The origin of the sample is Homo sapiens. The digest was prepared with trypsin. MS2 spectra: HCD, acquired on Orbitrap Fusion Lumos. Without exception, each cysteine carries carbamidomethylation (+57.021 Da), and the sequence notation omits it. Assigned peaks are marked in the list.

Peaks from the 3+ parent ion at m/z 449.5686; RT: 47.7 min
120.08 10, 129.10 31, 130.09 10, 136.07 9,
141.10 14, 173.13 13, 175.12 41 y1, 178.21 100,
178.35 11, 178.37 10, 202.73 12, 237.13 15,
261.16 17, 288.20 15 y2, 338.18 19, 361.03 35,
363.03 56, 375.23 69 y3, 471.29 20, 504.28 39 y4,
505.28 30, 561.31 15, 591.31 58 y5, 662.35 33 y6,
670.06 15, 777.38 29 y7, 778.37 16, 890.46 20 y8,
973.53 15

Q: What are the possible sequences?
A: {"VDK[GG]LDASESLR": 0.99}

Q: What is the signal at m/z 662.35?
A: m/z 662.35 corresponds to y6, i.e. the last 6 residues (ASESLR), charge 1+.